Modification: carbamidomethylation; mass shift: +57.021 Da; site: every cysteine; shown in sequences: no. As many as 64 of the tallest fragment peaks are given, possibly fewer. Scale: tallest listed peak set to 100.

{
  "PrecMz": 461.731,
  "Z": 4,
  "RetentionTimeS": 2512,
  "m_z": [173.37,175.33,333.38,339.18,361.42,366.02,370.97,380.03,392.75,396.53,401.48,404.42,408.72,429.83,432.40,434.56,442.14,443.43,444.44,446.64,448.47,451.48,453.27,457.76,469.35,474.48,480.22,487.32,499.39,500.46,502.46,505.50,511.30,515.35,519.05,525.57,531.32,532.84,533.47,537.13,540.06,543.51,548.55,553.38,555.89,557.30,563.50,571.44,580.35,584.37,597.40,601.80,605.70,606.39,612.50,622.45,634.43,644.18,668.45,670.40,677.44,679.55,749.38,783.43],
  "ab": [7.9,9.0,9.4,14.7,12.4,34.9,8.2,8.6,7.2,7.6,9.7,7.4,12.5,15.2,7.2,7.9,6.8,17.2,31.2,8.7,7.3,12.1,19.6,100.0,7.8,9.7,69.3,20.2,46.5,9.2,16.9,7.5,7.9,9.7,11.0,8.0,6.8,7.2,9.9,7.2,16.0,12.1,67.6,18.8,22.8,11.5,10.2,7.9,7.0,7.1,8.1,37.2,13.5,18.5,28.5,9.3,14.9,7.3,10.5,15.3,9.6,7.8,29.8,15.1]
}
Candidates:
* RLGCFDHAERQLGER (0.99)
Modifications: only the fixed ones
Elemental formula: C76H122N28O24S
Theoretical neutral mass: 1842.8907 Da
Share of listed intensity explained: 32%
Bonds covered: 9 of 14
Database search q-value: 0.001
Protein's organism: Pogona vitticeps
Neutral mass: 1842.895 Da
Fragment matches:
- y(1), 175.33
- y(3), 361.42
- y(9)+++, 366.02
- y(6)++, 380.03
- y(7)++, 444.44
- b(4)-H2O, 469.35
- y(4), 474.48
- y(8)++, 480.22
- b(4), 487.32
- y(9)++, 548.55
- y(5)-H2O, 584.37
- b(5), 634.43
- y(11)++, 679.55
- b(6), 749.38

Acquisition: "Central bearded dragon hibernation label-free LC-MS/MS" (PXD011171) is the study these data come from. Taxonomy: Pogona vitticeps. Protease: trypsin. The instrument used was Orbitrap Fusion Lumos. The fragment scans are low resolution (about ±0.5 m/z).